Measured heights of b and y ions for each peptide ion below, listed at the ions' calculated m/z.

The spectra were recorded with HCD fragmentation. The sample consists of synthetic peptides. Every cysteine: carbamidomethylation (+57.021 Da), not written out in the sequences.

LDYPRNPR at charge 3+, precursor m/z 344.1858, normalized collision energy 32
m=175.119 h=410 [y1]
m=272.172 h=130 [y2]
m=320.188 h=300 [y5++]
m=386.215 h=130 [y3]
m=401.720 h=999 [y6++]
m=428.719 h=50 [b7++]
m=459.233 h=529 [y7++]
m=639.369 h=30 [y5]

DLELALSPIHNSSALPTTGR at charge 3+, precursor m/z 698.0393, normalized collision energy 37
m=175.119 h=90 [y1]
m=229.118 h=989 [b2]
m=232.140 h=50 [y2]
m=266.148 h=80 [y5++]
m=333.188 h=50 [y3]
m=358.161 h=699 [b3]
m=434.236 h=90 [y4]
m=471.245 h=180 [b4]
m=531.289 h=999 [y5]
m=542.282 h=100 [b5]
m=570.791 h=609 [y11++]
m=627.333 h=80 [y12++]
m=644.373 h=160 [y6]
m=655.366 h=20 [b6]
m=675.860 h=330 [y13++]
m=689.354 h=40 [b13++]
m=715.410 h=180 [y7]
m=719.376 h=230 [y14++]
m=742.398 h=10 [b7]
m=775.918 h=70 [y15++]
m=802.442 h=250 [y8]
m=811.436 h=130 [y16++]
m=867.979 h=70 [y17++]
m=889.474 h=490 [y9]
m=932.500 h=20 [y18++]
m=959.499 h=20 [b19++]
m=1003.517 h=709 [y10]
m=1140.576 h=360 [y11]
m=1253.660 h=80 [y12]
m=1350.712 h=160 [y13]
m=1448.738 h=20 [b14]

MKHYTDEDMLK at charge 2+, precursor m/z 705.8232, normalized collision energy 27
m=147.113 h=140 [y1]
m=260.143 h=200 [b2]
m=260.197 h=60 [y2]
m=391.237 h=60 [y3]
m=397.202 h=80 [b3]
m=506.264 h=60 [y4]
m=560.265 h=80 [b4]
m=576.255 h=999 [y9++]
m=632.770 h=100 [b10++]
m=635.307 h=110 [y5]
m=640.303 h=140 [y10++]
m=776.340 h=60 [b6]
m=851.382 h=160 [y7]
m=1014.445 h=310 [y8]
m=1020.409 h=50 [b8]
m=1151.504 h=320 [y9]
m=1264.534 h=100 [b10]

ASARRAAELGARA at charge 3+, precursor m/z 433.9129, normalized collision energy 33
m=159.076 h=200 [b2]
m=271.662 h=400 [b5++]
m=307.180 h=100 [b6++]
m=374.215 h=999 [y4]
m=407.220 h=600 [b8++]
m=457.762 h=200 [y9++]
m=463.762 h=100 [b9++]
m=487.299 h=900 [y5]
m=492.273 h=800 [b10++]
m=527.791 h=600 [b11++]
m=616.341 h=200 [y6]
m=687.378 h=400 [y7]
m=758.416 h=300 [y8]

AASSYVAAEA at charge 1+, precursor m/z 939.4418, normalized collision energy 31
m=143.081 h=223 [b2]
m=219.098 h=170 [y2]
m=230.114 h=255 [b3]
m=290.135 h=170 [y3]
m=317.146 h=266 [b4]
m=361.172 h=159 [y4]
m=460.240 h=255 [y5]
m=480.209 h=999 [b5]
m=579.277 h=999 [b6]
m=650.314 h=659 [b7]
m=721.352 h=244 [b8]

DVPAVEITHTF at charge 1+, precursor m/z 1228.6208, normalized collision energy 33
m=267.134 h=236 [y2]
m=312.155 h=281 [b3]
m=383.193 h=595 [b4]
m=404.193 h=999 [y3]
m=482.261 h=460 [b5]
m=505.241 h=651 [y4]
m=611.304 h=662 [b6]
m=618.325 h=236 [y5]
m=724.388 h=180 [b7]
m=825.435 h=191 [b8]
m=962.494 h=236 [b9]
m=1014.525 h=415 [y9]
m=1063.542 h=225 [b10]

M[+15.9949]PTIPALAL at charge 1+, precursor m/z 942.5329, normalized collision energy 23
m=245.095 h=50 [b2]
m=316.223 h=10 [y3]
m=346.143 h=30 [b3]
m=459.227 h=519 [b4]
m=484.313 h=999 [y5]
m=556.280 h=20 [b5]
m=597.397 h=70 [y6]
m=627.317 h=110 [b6]
m=698.445 h=30 [y7]
m=740.401 h=320 [b7]
m=795.497 h=20 [y8]
m=811.438 h=330 [b8]

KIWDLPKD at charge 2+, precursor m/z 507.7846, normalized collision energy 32
m=242.186 h=134 [b2]
m=262.140 h=231 [y2]
m=359.193 h=999 [y3]
m=387.195 h=77 [y6++]
m=428.266 h=96 [b3]
m=472.277 h=211 [y4]
m=543.293 h=192 [b4]
m=587.304 h=134 [y5]
m=656.377 h=327 [b5]
m=753.429 h=58 [b6]
m=773.383 h=634 [y6]
m=886.467 h=423 [y7]

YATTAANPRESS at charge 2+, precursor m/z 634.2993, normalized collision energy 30
m=106.050 h=60 [y1]
m=193.082 h=70 [y2]
m=235.108 h=529 [b2]
m=336.155 h=210 [b3]
m=416.201 h=40 [y8++]
m=437.203 h=50 [b4]
m=508.240 h=160 [b5]
m=517.249 h=100 [y10++]
m=575.278 h=749 [y5]
m=689.321 h=529 [y6]
m=760.358 h=999 [y7]
m=831.396 h=909 [y8]
m=932.443 h=549 [y9]
m=1033.491 h=629 [y10]
m=1104.528 h=150 [y11]

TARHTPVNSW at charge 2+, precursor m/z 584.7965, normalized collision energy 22
m=205.097 h=139 [y1]
m=292.129 h=325 [y2]
m=329.193 h=46 [b3]
m=382.214 h=93 [b7++]
m=406.172 h=186 [y3]
m=439.236 h=511 [b8++]
m=466.252 h=139 [b4]
m=482.752 h=999 [b9++]
m=498.754 h=46 [y8++]
m=567.300 h=929 [b5]
m=602.293 h=790 [y5]
m=703.341 h=116 [y6]
m=763.421 h=465 [b7]
m=840.400 h=23 [y7]
m=877.464 h=349 [b8]
m=964.496 h=116 [b9]
m=996.501 h=23 [y8]

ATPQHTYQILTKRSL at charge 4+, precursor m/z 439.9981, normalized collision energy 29
m=110.071 h=100 [imm H]
m=132.102 h=40 [y1]
m=173.092 h=450 [b2]
m=252.169 h=20 [y4++]
m=302.692 h=100 [y5++]
m=359.235 h=130 [y6++]
m=375.235 h=60 [y3]
m=408.243 h=20 [y10+++]
m=415.777 h=60 [y7++]
m=453.930 h=100 [y11+++]
m=464.220 h=40 [b8++]
m=479.806 h=70 [y8++]
m=496.616 h=30 [y12+++]
m=503.330 h=140 [y4]
m=528.967 h=999 [y13+++]
m=561.338 h=120 [y9++]
m=562.649 h=80 [y14+++]
m=604.378 h=709 [y5]
m=611.861 h=220 [y10++]
m=680.391 h=619 [y11++]
m=717.462 h=420 [y6]
m=744.420 h=90 [y12++]
m=830.546 h=140 [y7]
m=958.604 h=50 [y8]
m=1121.668 h=50 [y9]
m=1222.715 h=30 [y10]

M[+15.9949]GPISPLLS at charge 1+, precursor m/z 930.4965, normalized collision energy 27
m=205.064 h=50 [b2]
m=219.134 h=40 [y2]
m=302.117 h=80 [b3]
m=332.218 h=10 [y3]
m=415.201 h=230 [b4]
m=429.271 h=999 [y4]
m=502.233 h=829 [b5]
m=516.303 h=480 [y5]
m=599.286 h=60 [b6]
m=712.370 h=350 [b7]
m=726.440 h=230 [y7]
m=783.461 h=30 [y8]
m=825.454 h=729 [b8]